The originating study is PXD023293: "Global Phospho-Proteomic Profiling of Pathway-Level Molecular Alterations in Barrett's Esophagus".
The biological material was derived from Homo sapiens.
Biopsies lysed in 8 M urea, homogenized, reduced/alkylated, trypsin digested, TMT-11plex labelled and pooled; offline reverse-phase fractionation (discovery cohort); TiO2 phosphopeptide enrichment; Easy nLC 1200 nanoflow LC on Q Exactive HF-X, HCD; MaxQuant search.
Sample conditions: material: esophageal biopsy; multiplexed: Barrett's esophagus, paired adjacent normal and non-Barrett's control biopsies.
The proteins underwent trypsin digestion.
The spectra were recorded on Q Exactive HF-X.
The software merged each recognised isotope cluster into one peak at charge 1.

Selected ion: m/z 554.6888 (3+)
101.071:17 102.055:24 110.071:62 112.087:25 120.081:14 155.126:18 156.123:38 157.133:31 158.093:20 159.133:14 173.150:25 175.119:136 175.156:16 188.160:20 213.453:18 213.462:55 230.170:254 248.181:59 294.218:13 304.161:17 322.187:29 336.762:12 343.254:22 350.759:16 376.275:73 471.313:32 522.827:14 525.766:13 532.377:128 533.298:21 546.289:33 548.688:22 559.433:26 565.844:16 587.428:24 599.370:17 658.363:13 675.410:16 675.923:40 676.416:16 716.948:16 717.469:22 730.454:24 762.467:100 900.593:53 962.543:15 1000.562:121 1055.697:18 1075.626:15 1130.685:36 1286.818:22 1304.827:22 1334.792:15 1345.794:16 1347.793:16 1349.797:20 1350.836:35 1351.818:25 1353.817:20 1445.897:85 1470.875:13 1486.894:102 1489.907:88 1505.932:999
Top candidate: [TMT6plex]-K[TMT6plex]LAETEK[TMT6plex]R (95%)
Modified residues: a TMT 6/10/11-plex tag on the N-terminus, a TMT 6/10/11-plex tag on K1 and a TMT 6/10/11-plex tag on K7 | Formula: C65[13C]12H135N16[15N]3O20 | Monoisotopic mass: 1661.0444 Da | Precursor error: +0.1 ppm | Bonds covered: 5 of 7 | Residues whose order the peaks leave open: A3-E4, T5-E6
Ions assigned: 230.170 -> intact tag; 175.119 -> y1; 532.377 -> y2; 762.467 -> y4; 900.593 -> b4; 1130.685 -> b6; 559.433 -> a1; 112.087 -> immonium R-NH3; 587.428 -> b1; 102.055 -> immonium E; 548.688 -> parent-H2O^3; 158.093 -> y1-NH3; 350.759 -> b2^2; 565.844 -> b6^2; 962.543 -> y6; 1075.626 -> y7; 294.218 -> b1^2